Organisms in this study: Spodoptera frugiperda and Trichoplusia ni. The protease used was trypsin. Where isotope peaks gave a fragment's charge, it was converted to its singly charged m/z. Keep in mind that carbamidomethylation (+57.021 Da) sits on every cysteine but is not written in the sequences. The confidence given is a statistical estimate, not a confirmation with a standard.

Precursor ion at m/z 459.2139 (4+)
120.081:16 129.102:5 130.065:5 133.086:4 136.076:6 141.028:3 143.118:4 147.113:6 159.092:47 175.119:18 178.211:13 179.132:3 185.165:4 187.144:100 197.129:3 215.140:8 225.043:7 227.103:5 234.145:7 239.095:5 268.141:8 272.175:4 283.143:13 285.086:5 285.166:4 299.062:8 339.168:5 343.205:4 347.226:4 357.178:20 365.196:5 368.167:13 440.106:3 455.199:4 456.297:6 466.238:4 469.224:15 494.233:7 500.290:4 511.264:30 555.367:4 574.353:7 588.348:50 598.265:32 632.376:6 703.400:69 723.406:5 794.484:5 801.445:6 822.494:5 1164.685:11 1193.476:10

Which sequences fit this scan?
QRPELWDSSHEMYR [99%]

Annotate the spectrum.
136.076: imm(Y)
159.092: imm(W)
175.119: y1
268.141: b2-NH3
285.166: b2
365.196: b3-NH3
368.167: y5++
455.199: y7++
469.224: y3
494.233: b4-NH3
511.264: b4
598.265: y4
1193.476: y9-NH3

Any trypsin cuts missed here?
There are none.

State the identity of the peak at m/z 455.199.
The peak at m/z 455.199 belongs to y7++, i.e. the last 7 residues (SSHEMYR), charge 2+.